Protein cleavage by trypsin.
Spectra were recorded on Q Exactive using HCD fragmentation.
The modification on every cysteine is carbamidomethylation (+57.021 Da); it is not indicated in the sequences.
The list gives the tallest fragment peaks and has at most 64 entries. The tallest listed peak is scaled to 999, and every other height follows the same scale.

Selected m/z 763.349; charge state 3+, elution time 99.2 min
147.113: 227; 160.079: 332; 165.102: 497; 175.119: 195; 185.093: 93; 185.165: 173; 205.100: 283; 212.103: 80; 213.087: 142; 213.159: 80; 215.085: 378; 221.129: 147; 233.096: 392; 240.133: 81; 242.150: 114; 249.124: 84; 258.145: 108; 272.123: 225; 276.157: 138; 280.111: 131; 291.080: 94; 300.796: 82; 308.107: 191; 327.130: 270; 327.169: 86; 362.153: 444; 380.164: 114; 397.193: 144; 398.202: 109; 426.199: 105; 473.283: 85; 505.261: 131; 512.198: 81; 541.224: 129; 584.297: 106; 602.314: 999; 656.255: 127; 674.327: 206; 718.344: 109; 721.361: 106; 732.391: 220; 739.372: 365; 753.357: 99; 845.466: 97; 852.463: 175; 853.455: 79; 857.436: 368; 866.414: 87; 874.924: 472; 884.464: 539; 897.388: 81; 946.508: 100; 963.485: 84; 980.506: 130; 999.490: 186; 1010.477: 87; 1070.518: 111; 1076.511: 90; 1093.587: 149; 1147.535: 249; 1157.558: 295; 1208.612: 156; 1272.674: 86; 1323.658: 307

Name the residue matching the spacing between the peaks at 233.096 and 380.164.
The gap is 147.068, which matches phenylalanine (F), residue mass 147.068.

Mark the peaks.
y1 +K	147.113
y2 +E	276.157
y4 +TQ	505.261
y5 +P	602.314
y6 +H	739.372
y7 +L	852.463
y8 +Q	980.506
y9 +L	1093.587
y10 +D	1208.612
y11 +D	1323.658
y15^2	874.924
b2 +MT	233.096
b3 +F	380.164
y2-18	258.145
y5-18	584.297
y6-18	721.361
y8-17	963.485
y15-17^2	866.414
b2-18	215.085
b3-18	362.153
a2	205.100
PD-28 internal	185.093
PD internal	213.087
TF-28 internal	221.129
LQ internal	242.150
TF internal	249.124
FC-28 internal	280.111
FC internal	308.107
PDN internal	327.130
PTQ internal	327.169
PDNV internal	426.199
PDNVD internal	541.224
PDNVDD internal	656.255

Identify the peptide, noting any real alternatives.
MTFCPDNVDDLQLHPTQEK [near certain, 99%]